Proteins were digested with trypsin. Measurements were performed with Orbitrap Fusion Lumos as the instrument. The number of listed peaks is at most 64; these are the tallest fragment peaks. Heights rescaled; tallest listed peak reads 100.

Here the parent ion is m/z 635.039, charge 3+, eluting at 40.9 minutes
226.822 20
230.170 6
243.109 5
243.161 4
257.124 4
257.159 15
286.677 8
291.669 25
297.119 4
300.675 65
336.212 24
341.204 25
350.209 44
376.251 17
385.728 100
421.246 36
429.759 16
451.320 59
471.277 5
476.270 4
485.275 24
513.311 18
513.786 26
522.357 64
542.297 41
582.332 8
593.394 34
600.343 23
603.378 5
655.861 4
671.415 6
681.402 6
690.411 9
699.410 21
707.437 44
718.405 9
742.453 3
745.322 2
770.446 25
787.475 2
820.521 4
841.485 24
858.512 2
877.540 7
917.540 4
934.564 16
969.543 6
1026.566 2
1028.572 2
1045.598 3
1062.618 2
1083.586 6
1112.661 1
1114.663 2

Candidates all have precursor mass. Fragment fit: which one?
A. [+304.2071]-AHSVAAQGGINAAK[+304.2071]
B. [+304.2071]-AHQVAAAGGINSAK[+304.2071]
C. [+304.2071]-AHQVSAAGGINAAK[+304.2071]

(A)
Matches (b and y ions) = 26 for A, 6 for B and 18 for C.

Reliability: very strong, 99%
Labelled peaks: 243.109 int QGG; 257.124 int AQG; 257.159 b2²⁺; 291.669 b3-H2O²⁺; 300.675 b3²⁺; 341.204 b4-H2O²⁺; 350.209 b4²⁺; 376.251 b1; 385.728 b5²⁺; 421.246 b6²⁺; 451.320 y1; 476.270 b7-H2O²⁺; 485.275 b7²⁺; 513.311 b2; 513.786 b8²⁺; 522.357 y2; 542.297 b9²⁺; 582.332 b3-H2O; 593.394 y3; 600.343 b3; 655.861 b11²⁺; 671.415 a4; 681.402 b4-H2O; 690.411 y4-NH3; 699.410 b4; 707.437 y4; 742.453 a5; 770.446 b5; 820.521 y5; 841.485 b6; 877.540 y6; 917.540 y7-NH3; 934.564 y7; 969.543 b7; 1026.566 b8; 1045.598 y8-NH3; 1062.618 y8; 1083.586 b9